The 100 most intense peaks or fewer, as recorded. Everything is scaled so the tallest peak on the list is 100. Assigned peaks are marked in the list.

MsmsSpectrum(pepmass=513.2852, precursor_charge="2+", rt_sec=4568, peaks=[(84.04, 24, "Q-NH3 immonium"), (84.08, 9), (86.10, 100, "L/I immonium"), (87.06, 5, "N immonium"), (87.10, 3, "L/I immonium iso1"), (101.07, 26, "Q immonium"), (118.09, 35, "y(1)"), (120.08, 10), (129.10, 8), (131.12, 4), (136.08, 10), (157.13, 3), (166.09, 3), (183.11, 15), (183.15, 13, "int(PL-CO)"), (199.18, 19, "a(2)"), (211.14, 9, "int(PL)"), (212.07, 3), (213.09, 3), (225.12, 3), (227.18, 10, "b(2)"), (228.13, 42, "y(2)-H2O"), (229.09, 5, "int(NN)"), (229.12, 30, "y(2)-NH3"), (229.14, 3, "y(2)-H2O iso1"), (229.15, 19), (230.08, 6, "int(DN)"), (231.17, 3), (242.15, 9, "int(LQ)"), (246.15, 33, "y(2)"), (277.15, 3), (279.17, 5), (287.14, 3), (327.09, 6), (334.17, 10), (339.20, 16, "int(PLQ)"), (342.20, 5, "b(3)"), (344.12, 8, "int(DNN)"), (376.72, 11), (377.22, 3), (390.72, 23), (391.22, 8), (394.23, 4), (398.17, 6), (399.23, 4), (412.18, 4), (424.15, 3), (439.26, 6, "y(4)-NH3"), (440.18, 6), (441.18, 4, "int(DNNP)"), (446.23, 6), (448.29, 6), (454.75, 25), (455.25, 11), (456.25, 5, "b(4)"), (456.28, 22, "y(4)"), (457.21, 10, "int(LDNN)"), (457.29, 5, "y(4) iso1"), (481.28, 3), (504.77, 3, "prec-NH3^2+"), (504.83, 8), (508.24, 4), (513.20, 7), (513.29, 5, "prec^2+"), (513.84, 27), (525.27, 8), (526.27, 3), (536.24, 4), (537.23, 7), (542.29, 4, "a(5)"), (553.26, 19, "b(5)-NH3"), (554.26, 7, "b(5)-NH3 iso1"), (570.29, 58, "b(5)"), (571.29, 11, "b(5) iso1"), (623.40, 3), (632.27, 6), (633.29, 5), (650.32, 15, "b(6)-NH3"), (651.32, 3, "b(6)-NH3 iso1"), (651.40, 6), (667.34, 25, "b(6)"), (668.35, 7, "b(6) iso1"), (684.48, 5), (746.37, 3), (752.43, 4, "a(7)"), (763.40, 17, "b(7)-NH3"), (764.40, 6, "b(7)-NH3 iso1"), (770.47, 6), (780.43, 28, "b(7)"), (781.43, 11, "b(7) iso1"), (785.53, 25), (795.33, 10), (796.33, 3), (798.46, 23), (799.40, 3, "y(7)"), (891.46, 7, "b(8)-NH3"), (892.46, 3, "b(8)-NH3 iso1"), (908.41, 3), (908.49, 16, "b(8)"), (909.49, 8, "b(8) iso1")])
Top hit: ILDNNPLQV (secure)
Modifications: none | Chemical formula: C45H76N12O15 | Matched intensity: 64% | Cleavages seen: 7 of 8 | Organism: Homo sapiens | Precursor neutral mass: 1024.556 Da | Stretches of unproven order: none

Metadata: The sample was prepared from Homo sapiens. Sample details: run type: fraction series; strain: SK-N-MC expressing HLA-A*02:01; material: cells; health: Ewing sarcoma; treatment: interferon gamma; dose: 100 IU/mL; time: 24 h; extract: HLA class I peptides (bb7.2 immunoprecipitation); fraction: 10. The peptides were analyzed without enzymatic digestion. Measured on Orbitrap Fusion (HCD).